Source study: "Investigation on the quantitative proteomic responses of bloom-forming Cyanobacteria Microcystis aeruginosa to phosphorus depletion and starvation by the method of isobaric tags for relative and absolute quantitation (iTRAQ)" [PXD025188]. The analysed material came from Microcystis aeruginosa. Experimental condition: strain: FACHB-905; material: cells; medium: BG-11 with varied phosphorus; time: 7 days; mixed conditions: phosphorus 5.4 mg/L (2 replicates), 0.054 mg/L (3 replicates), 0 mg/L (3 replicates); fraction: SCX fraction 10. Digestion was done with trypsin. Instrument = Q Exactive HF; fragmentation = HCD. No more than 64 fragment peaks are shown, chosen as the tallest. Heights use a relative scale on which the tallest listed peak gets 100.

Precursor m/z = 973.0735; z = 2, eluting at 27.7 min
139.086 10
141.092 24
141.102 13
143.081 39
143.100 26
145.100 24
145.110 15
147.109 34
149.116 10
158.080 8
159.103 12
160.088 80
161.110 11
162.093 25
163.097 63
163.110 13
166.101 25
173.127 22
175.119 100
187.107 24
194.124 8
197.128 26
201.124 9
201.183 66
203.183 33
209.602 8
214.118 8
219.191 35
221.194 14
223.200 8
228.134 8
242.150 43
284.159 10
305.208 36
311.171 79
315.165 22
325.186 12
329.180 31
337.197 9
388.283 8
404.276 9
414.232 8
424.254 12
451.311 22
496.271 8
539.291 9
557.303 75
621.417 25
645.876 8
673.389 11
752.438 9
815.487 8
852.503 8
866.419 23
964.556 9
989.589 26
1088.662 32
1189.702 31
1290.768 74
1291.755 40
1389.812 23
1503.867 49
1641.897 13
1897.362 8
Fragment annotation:
m/z 175.119: y1
m/z 557.303: y5
m/z 989.589: y6
m/z 1088.662: y7
m/z 1189.702: y8
m/z 1290.768: y9
m/z 645.876: y9^2
m/z 1389.812: y10
m/z 1503.867: y11
m/z 752.438: y11^2
m/z 852.503: y13^2
m/z 143.081: b2
m/z 242.150: b3
m/z 329.180: b4
m/z 311.171: b4-H2O
m/z 424.254: b5-H2O
m/z 539.291: b6-NH3
m/z 964.556: parent-NH3^2
m/z 187.107: internal VS
m/z 214.118: internal NV
m/z 228.134: internal IN
m/z 315.165: internal SIN
m/z 414.232: internal VSIN
m/z 305.208: intact tag
Sequence: AAVSINVTTVK[iTRAQ8plex]PLGDR
Match confidence: confident
Mods: an iTRAQ 8-plex tag on K11
Precursor error: +0.7 ppm
Bond coverage: 11 of 15
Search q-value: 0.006
From protein: Co-chaperonin GroES (groES, B0JUI1)
Protein's organism: Microcystis aeruginosa
Measured neutral mass: 1944.132 Da
Stretches of unproven order: P12-D15